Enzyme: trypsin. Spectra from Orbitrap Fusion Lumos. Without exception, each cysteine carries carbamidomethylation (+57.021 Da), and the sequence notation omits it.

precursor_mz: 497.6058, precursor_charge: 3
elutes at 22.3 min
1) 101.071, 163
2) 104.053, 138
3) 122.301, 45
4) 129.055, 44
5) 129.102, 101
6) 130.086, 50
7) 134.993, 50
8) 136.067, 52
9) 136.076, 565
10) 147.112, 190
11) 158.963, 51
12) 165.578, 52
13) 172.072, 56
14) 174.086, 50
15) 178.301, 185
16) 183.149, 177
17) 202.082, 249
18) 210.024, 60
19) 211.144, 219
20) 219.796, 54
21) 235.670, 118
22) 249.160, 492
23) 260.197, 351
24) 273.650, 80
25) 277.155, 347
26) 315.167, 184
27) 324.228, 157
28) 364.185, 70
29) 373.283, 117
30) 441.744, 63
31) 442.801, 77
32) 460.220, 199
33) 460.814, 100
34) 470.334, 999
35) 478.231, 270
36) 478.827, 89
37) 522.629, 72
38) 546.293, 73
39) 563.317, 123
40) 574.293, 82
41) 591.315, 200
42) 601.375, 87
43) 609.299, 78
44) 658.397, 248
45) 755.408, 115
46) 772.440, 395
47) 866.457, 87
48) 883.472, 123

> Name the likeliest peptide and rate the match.
YLSNLQNGMPLLK
Estimated confidence: very high

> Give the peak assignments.
470.334 y4+ | 136.076 immonium Y | 249.160 a2+ | 772.440 y7+ | 260.197 y2+ | 277.155 b2+ | 478.231 b4+ | 202.082 int SN | 658.397 y6+ | 211.144 int PL | 591.315 b5+ | 460.220 b4-H2O+ | 147.112 y1+ | 315.167 int LSN | 183.149 int PL-CO | 101.071 immonium Q | 324.228 int PLL | 104.053 immonium M | 883.472 y8-NH3+ | 563.317 a5+ | 235.670 y4++ | 373.283 y3+ | 755.408 y7-NH3+ | 129.102 y1-H2O+ | 601.375 y5+ | 574.293 b5-NH3+ | 364.185 b3+ | 172.072 int NG | 174.086 int SN-CO | 130.086 y1-NH3+